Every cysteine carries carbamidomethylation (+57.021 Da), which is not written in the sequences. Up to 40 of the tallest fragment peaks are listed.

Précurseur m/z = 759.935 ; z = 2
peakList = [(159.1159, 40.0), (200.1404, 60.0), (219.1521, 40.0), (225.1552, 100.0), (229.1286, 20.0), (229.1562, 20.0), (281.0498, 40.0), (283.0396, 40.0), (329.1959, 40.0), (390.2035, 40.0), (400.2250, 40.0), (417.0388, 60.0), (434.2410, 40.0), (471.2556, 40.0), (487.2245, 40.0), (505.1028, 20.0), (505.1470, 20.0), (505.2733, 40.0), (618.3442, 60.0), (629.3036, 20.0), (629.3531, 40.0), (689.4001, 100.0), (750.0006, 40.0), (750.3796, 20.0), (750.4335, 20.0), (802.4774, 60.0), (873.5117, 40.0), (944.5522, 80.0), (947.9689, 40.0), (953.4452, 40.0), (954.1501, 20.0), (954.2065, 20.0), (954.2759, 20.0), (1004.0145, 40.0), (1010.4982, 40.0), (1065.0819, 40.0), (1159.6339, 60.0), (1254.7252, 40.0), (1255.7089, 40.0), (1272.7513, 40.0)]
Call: FVLNTAALAIATTGR
Confidence: 0.99
Monoisotopic mass: 1517.8566 Da; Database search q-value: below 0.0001; Neutral mass: 1517.855 Da; Order taken from the database: F1-V2, N4-T5, A9-I10, T12-R15
Marked peaks:
| m/z | ion |
|---|---|
| 219.1521 | a2 |
| 434.2410 | y4 |
| 505.2733 | y5 |
| 689.4001 | y7 |
| 802.4774 | y8 |
| 873.5117 | y9 |
| 944.5522 | y10 |
| 1159.6339 | y12 |
| 1254.7252 | y13-H2O |
| 1255.7089 | y13-NH3 |
| 1272.7513 | y13 |

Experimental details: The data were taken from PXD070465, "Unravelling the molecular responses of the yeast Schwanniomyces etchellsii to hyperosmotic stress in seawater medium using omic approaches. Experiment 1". The sample: organism: Schwanniomyces etchellsii; strain: CECT 11406; material: yeast cells. Proteins were cut into peptides with trypsin. Mass spectrometer: TripleTOF 6600+.